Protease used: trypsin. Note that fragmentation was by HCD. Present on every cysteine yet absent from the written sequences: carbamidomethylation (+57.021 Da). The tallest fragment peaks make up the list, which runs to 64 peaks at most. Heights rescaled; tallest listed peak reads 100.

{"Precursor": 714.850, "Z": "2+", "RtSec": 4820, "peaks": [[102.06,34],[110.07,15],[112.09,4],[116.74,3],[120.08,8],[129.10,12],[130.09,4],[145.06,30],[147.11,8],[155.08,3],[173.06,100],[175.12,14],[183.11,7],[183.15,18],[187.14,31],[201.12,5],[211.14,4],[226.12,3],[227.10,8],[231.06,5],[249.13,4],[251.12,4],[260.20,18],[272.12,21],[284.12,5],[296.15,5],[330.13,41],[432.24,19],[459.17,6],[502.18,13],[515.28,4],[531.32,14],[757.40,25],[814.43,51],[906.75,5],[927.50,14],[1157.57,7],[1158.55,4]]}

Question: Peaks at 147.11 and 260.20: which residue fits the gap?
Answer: Between the peaks lies a gap of 113.09, matching leucine or isoleucine (L/I), for which the residue mass is 113.08.

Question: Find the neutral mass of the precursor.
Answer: 1427.685 Da. Working: subtract the proton mass 1.00728 from the m/z, then multiply by 2.

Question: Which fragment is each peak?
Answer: b1 = 173.06, y8 = 814.43, int. VDD = 330.13, imm(E) = 102.06, a1 = 145.06, y7 = 757.40, b2 = 272.12, y4 = 432.24, y2 = 260.20, y5 = 531.32, b4 = 502.18, y1-H2O = 129.10, y1 = 147.11, int. PE = 227.10, y11 = 1157.57, int. GPE = 284.12, int. DD = 231.06, y1-NH3 = 130.09, int. GP = 155.08

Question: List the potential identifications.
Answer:
- (+43.01)-EVDDLGPEVGDIK - 0.90

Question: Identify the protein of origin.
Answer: ATP-dependent RNA helicase DHX15 (DHX15, O43143), residues 372 to 384.

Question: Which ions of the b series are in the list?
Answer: b1, b2 and b4.